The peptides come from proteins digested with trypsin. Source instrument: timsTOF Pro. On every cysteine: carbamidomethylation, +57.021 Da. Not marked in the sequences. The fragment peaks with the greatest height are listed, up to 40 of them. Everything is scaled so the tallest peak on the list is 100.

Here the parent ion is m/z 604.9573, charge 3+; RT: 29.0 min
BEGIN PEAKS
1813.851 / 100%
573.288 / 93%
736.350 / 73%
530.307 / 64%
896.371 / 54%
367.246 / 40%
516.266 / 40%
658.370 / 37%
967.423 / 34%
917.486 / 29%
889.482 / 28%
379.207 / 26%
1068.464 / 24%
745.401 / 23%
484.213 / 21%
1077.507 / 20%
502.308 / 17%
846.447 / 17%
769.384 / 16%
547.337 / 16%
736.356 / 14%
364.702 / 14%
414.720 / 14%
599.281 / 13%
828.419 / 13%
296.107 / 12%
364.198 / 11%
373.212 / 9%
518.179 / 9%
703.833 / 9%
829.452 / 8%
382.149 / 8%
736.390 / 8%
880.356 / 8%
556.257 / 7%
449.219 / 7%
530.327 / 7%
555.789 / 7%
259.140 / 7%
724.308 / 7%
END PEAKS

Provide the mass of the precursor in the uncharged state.
1811.850 Da, found by subtracting 1.00728 from the m/z and multiplying the difference by 3.

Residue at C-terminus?
Arginine (R)

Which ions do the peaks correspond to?
y3 379.207, y4 516.266, y5 573.288, y6 736.350, y7 896.371, y8 967.423, y8(2+) 484.213, y9 1068.464, b3 367.246, b4 530.307, b5 658.370, b6 745.401, b7 846.447, b8 917.486, b9 1077.507, y5-NH3 556.257, b6-H2O(2+) 364.198, b7-H2O(2+) 414.720, a8 889.482, p-NH3(3+) 599.281, int CYGH 518.179

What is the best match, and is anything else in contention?
RPIYQSTACYGHFGR (0.99)

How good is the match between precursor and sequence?
The deviation from the calculated m/z of 604.9581 is -1.4 ppm.